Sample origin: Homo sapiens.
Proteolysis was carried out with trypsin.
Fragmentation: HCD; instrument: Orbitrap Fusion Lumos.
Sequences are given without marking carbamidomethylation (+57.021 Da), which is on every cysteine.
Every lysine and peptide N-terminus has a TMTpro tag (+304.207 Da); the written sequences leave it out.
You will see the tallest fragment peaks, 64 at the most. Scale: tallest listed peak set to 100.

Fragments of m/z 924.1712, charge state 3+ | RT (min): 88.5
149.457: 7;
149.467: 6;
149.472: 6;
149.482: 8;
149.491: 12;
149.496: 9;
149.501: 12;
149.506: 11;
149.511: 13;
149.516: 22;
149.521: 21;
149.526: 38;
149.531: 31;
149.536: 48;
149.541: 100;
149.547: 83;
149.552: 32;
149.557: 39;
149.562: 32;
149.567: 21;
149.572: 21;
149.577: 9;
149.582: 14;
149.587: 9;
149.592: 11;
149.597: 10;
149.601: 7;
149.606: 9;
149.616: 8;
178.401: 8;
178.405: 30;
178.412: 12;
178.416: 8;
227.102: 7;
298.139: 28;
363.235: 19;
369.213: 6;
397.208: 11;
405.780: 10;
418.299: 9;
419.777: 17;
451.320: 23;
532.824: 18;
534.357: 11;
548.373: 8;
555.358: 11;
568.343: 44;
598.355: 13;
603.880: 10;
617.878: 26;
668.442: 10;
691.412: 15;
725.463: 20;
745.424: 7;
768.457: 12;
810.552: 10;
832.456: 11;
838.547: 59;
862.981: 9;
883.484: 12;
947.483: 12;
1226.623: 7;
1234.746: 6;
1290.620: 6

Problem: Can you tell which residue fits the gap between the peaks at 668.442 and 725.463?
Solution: A residue mass of 57.021, that of glycine (G), matches the observed gap of 57.021.

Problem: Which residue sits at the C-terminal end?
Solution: K = lysine.

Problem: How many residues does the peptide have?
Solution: 19 residues in total.

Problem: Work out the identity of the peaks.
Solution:
mz,ion
838.55,b5
568.34,b8++
298.14,internal PEA
617.88,b9++
451.32,y1
725.46,b4
363.24,b4++
532.82,b7++
419.78,b5++
691.41,b10++
598.36,y2
883.48,y5-CH4SO
947.48,y5
768.46,y4-CH4SO
397.21,internal GIPE
555.36,b2
534.36,y2-CH4SO
832.46,y4
668.44,b3
810.55,a5
862.98,b13++
418.30,b1
745.42,y3
1226.62,y8-CH4SO
1290.62,y8
1234.75,b9

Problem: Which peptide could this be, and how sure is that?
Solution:
#1 LHLGIPEAVFVEDVDSFM(+15.99)K (prob. 99%)

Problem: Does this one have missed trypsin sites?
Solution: Zero missed sites.

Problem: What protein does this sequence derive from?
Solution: Prefoldin subunit 3 (VBP1, P61758), residues 21 to 39.